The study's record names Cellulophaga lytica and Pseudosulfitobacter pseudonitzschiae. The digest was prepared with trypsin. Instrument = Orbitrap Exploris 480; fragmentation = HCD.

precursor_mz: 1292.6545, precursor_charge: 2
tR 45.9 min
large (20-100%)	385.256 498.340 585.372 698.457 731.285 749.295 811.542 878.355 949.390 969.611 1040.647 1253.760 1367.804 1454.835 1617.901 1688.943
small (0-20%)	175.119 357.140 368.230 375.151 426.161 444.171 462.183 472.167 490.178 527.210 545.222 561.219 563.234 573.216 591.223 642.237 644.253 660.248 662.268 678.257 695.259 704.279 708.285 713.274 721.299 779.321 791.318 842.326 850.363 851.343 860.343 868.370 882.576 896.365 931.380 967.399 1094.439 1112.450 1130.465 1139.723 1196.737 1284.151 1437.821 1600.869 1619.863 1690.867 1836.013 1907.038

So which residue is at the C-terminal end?
Residue: arginine (R).

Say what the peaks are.
y1 175.119, y3 385.256, y4 498.340, y5 585.372, y6 698.457, y7 811.542, y8 882.576, y9 969.611, y10 1040.647, y11 1139.723, y12 1196.737, y13 1253.760, y14 1367.804, y15 1454.835, y16 1617.901, y17 1688.943, y18 1836.013, y19 1907.038, b5 462.183, b6 563.234, b7 678.257, b8 749.295, b9 896.365, b10 967.399, b11 1130.465, y3-17 368.230, y16-17 1600.869, b5-18 444.171, b6-18 545.222, b7-18 660.248, b8-18 731.285, b9-18 878.355, b10-18 949.390, b11-18 1112.450, a8 721.299, a9 868.370, internal-TGTD 375.151

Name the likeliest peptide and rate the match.
STGTDTDAFAYSNGGVASALISLPLR
Estimated probability: 99%

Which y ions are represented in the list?
y1, y3, y4, y5, y6, y7, y8, y9, y10, y11, y12, y13, y14, y15, y16, y17, y18 and y19.

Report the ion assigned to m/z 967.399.
The peak at m/z 967.399 belongs to b10, i.e. the first 10 residues (STGTDTDAFA), charge 1+.

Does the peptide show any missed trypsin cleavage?
No missed cleavages.